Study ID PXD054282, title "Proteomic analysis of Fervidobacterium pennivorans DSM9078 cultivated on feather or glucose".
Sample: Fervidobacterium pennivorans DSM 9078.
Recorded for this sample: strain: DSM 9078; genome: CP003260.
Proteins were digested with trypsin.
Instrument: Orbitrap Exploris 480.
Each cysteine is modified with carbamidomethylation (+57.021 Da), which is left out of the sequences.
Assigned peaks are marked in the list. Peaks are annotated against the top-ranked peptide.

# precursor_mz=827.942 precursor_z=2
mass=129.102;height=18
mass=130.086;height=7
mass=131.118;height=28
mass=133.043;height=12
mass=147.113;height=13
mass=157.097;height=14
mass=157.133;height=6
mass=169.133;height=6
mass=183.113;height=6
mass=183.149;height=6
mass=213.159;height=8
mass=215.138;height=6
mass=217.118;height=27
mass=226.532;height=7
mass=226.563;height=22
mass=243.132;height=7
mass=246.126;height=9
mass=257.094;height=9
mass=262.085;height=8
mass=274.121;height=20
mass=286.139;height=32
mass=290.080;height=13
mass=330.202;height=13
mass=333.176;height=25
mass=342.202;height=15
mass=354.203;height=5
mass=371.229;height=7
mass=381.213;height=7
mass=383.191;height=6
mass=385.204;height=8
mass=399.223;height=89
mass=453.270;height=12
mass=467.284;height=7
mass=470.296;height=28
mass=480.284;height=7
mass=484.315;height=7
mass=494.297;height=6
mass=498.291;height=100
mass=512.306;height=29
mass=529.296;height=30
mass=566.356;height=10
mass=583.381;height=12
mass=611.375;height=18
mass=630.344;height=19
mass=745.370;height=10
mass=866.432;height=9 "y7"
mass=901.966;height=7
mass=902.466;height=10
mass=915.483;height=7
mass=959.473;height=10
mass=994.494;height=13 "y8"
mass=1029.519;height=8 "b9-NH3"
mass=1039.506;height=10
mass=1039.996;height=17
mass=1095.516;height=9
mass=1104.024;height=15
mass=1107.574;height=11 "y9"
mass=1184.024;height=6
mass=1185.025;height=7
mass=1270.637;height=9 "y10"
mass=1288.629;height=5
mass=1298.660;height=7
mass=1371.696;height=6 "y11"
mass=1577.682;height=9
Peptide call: LGITYLQQETSVFR
Confidence: 90%
Alternative assignments: n/a
Calculated monoisotopic mass: 1653.8726 Da
Share of listed intensity explained: 6%
Bond coverage: 5 of 13
Protein match: Lipopolysaccharide export system ATP-binding protein LptB (Ferpe_0328, H9UAC6)
Order taken from the database: L1-I3, Q8-R14
Likely interfering peptide: ICECDFVERLENGIDTPVGEK, 3+, precursor 827.38. Ions: y1 147.113, b2 274.121, y3 333.176, y5 529.296, y6 630.344, y7 745.370